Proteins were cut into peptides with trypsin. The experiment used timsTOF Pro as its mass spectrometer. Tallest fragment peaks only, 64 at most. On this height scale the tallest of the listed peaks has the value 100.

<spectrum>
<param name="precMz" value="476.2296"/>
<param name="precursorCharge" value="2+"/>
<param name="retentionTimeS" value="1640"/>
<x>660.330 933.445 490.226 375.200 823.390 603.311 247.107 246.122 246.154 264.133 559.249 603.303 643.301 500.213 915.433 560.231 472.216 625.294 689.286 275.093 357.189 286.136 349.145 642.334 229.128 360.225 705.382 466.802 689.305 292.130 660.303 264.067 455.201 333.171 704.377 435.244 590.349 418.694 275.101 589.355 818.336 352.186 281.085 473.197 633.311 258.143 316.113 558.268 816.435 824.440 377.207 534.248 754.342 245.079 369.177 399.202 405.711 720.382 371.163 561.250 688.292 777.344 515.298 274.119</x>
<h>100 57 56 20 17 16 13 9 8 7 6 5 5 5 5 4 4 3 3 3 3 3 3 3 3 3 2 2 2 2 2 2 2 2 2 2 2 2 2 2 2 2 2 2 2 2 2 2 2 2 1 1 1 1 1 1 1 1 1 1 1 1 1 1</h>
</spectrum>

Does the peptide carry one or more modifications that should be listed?
Modifications to report: none.

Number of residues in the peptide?
8 residues long.

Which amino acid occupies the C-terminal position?
Arginine [R].

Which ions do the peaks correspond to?
246.154	y2 +AR
375.200	y3 +E
490.226	y4 +D
603.311	y5 +L
660.330	y6 +G
823.390	y7 +Y
292.130	b2 +QY
349.145	b3 +G
777.344	b7
229.128	y2-NH3
357.189	y3-H2O
472.216	y4-H2O
473.197	y4-NH3
643.301	y6-NH3
274.119	b2-H2O
275.101	b2-NH3
559.249	b5-H2O
560.231	b5-NH3
688.292	b6-H2O
689.286	b6-NH3
264.133	a2
316.113	int. DEA

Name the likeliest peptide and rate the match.
QYGLDEAR
Match probability: 99%

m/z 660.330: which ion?
Ion: y6. m/z: 660.330. Corresponds to the last 6 residues (GLDEAR), charge 1+.